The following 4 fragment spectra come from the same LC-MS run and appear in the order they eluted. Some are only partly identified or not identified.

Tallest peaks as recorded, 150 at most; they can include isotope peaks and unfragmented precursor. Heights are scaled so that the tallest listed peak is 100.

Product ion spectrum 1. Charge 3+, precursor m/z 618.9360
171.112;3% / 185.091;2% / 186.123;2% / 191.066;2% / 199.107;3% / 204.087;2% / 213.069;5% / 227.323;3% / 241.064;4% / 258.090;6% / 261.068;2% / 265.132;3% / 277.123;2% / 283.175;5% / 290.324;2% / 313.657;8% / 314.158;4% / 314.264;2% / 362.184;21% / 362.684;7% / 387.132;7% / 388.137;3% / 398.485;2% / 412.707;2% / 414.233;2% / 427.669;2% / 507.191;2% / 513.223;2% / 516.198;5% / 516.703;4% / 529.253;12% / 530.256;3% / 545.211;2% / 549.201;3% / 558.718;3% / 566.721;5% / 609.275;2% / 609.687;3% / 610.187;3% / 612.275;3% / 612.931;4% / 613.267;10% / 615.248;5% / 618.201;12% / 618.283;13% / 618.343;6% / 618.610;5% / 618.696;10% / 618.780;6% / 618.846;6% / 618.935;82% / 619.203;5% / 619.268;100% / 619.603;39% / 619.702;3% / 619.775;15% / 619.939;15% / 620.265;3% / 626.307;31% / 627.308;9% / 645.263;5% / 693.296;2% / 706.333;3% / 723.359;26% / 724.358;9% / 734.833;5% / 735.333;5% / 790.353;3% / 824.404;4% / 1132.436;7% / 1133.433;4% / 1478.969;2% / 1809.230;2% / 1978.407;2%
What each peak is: 171.112 -> internal-TP-CO | 199.107 -> internal-TP | 258.090 -> b2 | 265.132 -> y4(2+) | 283.175 -> internal-PK(+57.02) | 313.657 -> y5(2+) | 314.158 -> y5(2+) isotope | 362.184 -> y6(2+) | 362.684 -> y6(2+) isotope | 387.132 -> b3 | 388.137 -> b3 isotope | 412.707 -> y7(2+) | 507.191 -> b8-H2O(2+) | 516.198 -> b8(2+) | 516.703 -> b8(2+) isotope | 529.253 -> y4 | 530.256 -> y4 isotope | 566.721 -> b9(2+) | 609.275 -> y5-NH3 | 612.931 -> precursor-H2O(3+) | 615.248 -> b10(2+) | 618.935 -> precursor(3+) | 619.268 -> precursor(3+) isotope | 619.603 -> precursor(3+) 2nd isotope | 619.939 -> precursor(3+) 3rd isotope | 626.307 -> y5 | 627.308 -> y5 isotope | 645.263 -> internal-PK(+57.02)SC(+57.02)D | 706.333 -> y6-NH3 | 723.359 -> y6 | 724.358 -> y6 isotope | 734.833 -> y12(2+) | 735.333 -> y12(2+) isotope | 790.353 -> y13-H2O(2+) | 824.404 -> y7 | 1132.436 -> b9 | 1133.433 -> b9 isotope
Match: C(+57.02)PEPK(+57.02)SC(+57.02)DTPPPC(+57.02)PR, 35%; else C(+57.02)PEPKSC(+57.02)D(+57.02)TPPPC(+57.02)PR, 35%

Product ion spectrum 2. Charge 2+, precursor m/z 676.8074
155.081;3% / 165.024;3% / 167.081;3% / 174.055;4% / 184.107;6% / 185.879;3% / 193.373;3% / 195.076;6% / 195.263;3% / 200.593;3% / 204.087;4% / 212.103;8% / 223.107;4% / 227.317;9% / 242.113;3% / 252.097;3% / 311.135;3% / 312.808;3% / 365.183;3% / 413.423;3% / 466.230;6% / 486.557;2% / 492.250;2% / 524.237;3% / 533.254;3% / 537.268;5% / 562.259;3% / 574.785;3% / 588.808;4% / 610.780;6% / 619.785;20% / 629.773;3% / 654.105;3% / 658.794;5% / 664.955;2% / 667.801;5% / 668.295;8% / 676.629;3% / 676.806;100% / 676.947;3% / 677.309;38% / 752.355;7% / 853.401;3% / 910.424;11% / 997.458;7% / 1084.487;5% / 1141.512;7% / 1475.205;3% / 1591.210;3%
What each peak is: 184.107 -> a2 | 195.076 -> b2-NH3 | 212.103 -> b2 | 242.113 -> internal-SPG | 252.097 -> b3-NH3 | 667.801 -> precursor-H2O(2+) | 668.295 -> precursor-NH3(2+) | 676.806 -> precursor(2+) | 677.309 -> precursor(2+) isotope | 997.458 -> y11 | 1084.487 -> y12 | 1141.512 -> y13
Match: PNGSAPEGPASPGSQ, 40%

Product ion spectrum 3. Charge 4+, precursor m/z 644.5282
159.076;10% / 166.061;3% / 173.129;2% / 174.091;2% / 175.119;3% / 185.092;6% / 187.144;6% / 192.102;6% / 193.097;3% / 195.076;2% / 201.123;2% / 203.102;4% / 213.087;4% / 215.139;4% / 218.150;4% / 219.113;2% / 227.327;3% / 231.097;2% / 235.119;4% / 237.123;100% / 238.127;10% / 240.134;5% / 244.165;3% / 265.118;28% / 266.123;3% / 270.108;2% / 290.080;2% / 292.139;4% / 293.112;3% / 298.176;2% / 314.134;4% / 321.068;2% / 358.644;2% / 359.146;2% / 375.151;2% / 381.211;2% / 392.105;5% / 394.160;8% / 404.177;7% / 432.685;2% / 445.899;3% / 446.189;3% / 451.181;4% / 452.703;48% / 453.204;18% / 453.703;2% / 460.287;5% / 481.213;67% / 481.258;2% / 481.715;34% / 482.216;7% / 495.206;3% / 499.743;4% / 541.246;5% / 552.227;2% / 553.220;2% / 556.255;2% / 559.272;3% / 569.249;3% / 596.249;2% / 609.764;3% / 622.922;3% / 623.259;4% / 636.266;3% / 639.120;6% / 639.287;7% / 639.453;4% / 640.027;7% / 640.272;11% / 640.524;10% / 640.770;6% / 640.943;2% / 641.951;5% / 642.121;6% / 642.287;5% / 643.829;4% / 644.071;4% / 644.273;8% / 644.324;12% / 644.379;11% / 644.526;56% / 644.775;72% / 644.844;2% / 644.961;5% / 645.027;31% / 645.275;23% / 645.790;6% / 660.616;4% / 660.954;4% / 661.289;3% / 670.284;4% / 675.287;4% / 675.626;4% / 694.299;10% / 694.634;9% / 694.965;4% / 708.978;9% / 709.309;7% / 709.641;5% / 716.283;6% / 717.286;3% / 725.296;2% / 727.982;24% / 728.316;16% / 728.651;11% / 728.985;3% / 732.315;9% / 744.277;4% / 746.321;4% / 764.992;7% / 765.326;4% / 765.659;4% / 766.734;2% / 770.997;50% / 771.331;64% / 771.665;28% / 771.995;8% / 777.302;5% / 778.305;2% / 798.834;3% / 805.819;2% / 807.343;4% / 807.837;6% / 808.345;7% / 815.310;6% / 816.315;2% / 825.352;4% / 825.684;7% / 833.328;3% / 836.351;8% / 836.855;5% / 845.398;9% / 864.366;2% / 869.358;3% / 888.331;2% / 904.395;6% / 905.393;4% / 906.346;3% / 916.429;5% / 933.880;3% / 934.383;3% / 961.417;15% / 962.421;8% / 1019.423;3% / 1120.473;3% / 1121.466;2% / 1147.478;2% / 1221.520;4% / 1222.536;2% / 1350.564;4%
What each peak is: 185.092 -> internal-DP-CO | 187.144 -> internal-TL-CO | 201.123 -> y2-NH3 | 203.102 -> internal-TT | 213.087 -> internal-DP | 215.139 -> internal-TL | 218.150 -> y2 | 231.097 -> internal-ET | 237.123 -> a2 | 238.127 -> a2 isotope | 265.118 -> b2 | 266.123 -> b2 isotope | 290.080 -> internal-EC(+57.02) | 292.139 -> internal-PH(+57.02) | 293.112 -> internal-YE | 321.068 -> internal-C(+57.02)C(+57.02) | 381.211 -> y3 | 392.105 -> internal-C(+57.02)C(+57.02)A | 394.160 -> b3 | 432.685 -> y6(2+) | 481.213 -> y7(2+) | 481.715 -> y7(2+) isotope | 482.216 -> y7(2+) 2nd isotope | 495.206 -> b4 | 541.246 -> y4 | 596.249 -> b5 | 609.764 -> y10(2+) | 622.922 -> y15(3+) | 623.259 -> y15(3+) isotope | 640.027 -> precursor-H2O(4+) | 640.272 -> precursor-NH3(4+) | 640.524 -> precursor-NH3(4+) isotope | 640.770 -> precursor-NH3(4+) 2nd isotope | 644.526 -> precursor(4+) | 644.775 -> precursor(4+) isotope | 645.027 -> precursor(4+) 2nd isotope | 645.275 -> precursor(4+) 3rd isotope | 660.616 -> y16(3+) | 660.954 -> y16(3+) isotope | 661.289 -> y16(3+) 2nd isotope | 670.284 -> y5 | 694.299 -> y17(3+) | 694.634 -> y17(3+) isotope | 694.965 -> y17(3+) 2nd isotope | 716.283 -> y12-H2O(2+) | 725.296 -> y12(2+) | 727.982 -> y18(3+) | 728.316 -> y18(3+) isotope | 728.651 -> y18(3+) 2nd isotope | 728.985 -> y18(3+) 3rd isotope | 744.277 -> internal-PH(+57.02)EC(+57.02)Y | 770.997 -> y19(3+) | 771.331 -> y19(3+) isotope | 771.665 -> y19(3+) 2nd isotope | 771.995 -> y19(3+) 3rd isotope | 798.834 -> b14-H2O(2+) | 807.837 -> b14(2+) | 808.345 -> b14(2+) isotope | 815.310 -> internal-PH(+57.02)EC(+57.02)YA | 816.315 -> internal-PH(+57.02)EC(+57.02)YA isotope | 825.352 -> y20(3+) | 825.684 -> y20(3+) isotope | 864.366 -> y6 | 869.358 -> y14(2+) | 933.880 -> y15(2+) | 934.383 -> y15(2+) isotope | 961.417 -> y7 | 962.421 -> y7 isotope | 1147.478 -> y9
Match: TYETTLEKC(+57.02)C(+57.02)AAADPH(+57.02)EC(+57.02)YAK, 70%

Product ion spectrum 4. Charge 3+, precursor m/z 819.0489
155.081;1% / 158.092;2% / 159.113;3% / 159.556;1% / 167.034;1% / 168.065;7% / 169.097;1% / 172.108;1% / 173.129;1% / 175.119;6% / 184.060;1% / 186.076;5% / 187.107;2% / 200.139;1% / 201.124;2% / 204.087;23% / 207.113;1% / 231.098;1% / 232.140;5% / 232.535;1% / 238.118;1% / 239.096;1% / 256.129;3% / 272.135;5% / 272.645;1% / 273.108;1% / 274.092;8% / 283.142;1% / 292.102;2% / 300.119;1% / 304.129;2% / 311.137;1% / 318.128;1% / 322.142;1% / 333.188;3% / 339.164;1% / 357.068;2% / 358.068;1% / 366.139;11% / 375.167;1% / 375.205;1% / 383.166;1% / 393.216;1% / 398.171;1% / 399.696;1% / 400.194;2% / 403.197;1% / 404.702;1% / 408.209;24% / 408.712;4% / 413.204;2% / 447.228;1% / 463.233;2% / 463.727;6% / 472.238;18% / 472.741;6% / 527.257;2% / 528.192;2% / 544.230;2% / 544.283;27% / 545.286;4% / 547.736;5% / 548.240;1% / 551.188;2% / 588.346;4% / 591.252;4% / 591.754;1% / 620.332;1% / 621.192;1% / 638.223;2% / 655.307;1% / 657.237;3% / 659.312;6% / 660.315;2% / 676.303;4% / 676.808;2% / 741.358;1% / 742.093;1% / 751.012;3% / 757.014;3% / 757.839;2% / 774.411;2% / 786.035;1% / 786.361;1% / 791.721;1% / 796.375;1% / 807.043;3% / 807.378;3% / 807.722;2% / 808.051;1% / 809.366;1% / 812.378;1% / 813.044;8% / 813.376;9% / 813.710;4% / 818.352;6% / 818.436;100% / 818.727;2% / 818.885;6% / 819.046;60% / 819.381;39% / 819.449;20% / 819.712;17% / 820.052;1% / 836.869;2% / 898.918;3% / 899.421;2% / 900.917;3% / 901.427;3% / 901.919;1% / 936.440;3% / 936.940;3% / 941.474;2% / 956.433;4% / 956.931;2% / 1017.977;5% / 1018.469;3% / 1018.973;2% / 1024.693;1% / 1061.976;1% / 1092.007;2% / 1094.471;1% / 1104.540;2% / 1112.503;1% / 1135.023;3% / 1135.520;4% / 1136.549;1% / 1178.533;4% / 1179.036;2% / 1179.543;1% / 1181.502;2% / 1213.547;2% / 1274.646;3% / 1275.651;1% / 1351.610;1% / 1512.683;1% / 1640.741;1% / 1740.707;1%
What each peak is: 158.092 -> y1-NH3 | 159.113 -> a2 | 169.097 -> b2-H2O | 173.129 -> internal-LS-CO | 175.119 -> y1 | 187.107 -> b2 | 200.139 -> internal-AK | 201.124 -> internal-LS | 232.140 -> y2 | 256.129 -> b3-H2O | 272.135 -> internal-RD | 272.645 -> y5(2+) | 283.142 -> internal-FY-CO | 304.129 -> internal-SSF-H2O | 311.137 -> internal-FY | 322.142 -> internal-SSF | 333.188 -> y3 | 398.171 -> internal-SFY | 399.696 -> y7-NH3(2+) | 400.194 -> internal-QRD | 403.197 -> b4-H2O | 408.209 -> y7(2+) | 408.712 -> y7(2+) isotope | 447.228 -> y4 | 463.233 -> y8-H2O(2+) | 463.727 -> y8-NH3(2+) | 472.238 -> y8(2+) | 472.741 -> y8(2+) isotope | 527.257 -> y5-NH3 | 544.283 -> y5 | 545.286 -> y5 isotope | 547.736 -> y9(2+) | 548.240 -> y9(2+) isotope | 551.188 -> internal-C(+47.98)QRD | 591.252 -> y10(2+) | 591.754 -> y10(2+) isotope | 655.307 -> b6 | 659.312 -> y6 | 660.315 -> y6 isotope | 676.303 -> y12(2+) | 676.808 -> y12(2+) isotope | 757.014 -> y20(3+) | 757.839 -> y13(2+) | 813.044 -> precursor-H2O(3+) | 813.376 -> precursor-H2O(3+) isotope | 813.710 -> precursor-H2O(3+) 2nd isotope | 819.046 -> precursor(3+) | 819.381 -> precursor(3+) isotope | 819.712 -> precursor(3+) 2nd isotope | 820.052 -> precursor(3+) 3rd isotope | 836.869 -> y15(2+) | 898.918 -> b16(2+) | 899.421 -> b16(2+) isotope | 900.917 -> y16(2+) | 936.440 -> y17(2+) | 936.940 -> y17(2+) isotope | 941.474 -> b9 | 956.433 -> b17(2+) | 956.931 -> b17(2+) isotope | 1017.977 -> y18(2+) | 1061.976 -> b19(2+) | 1094.471 -> y9 | 1104.540 -> b10 | 1112.503 -> b20(2+) | 1135.023 -> y20(2+) | 1135.520 -> y20(2+) isotope | 1178.533 -> y21(2+) | 1179.036 -> y21(2+) isotope | 1179.543 -> y21(2+) 2nd isotope | 1181.502 -> y10 | 1274.646 -> b12 | 1275.651 -> b12 isotope | 1351.610 -> y12 | 1512.683 -> b14 | 1640.741 -> b15
Match: VSSFYAKGTYGLSC(+47.98)QRDPNTGR, 85%
PTMs: trioxidation on C14
Calculated mass: 2454.1234 Da

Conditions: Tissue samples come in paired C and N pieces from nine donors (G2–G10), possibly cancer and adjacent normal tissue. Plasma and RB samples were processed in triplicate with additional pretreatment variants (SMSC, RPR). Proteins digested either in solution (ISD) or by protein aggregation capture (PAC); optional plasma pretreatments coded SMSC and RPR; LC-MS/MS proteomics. Recorded for this sample: material: plasma. The proteins underwent trypsin digestion. Peptide fragmentation: HCD.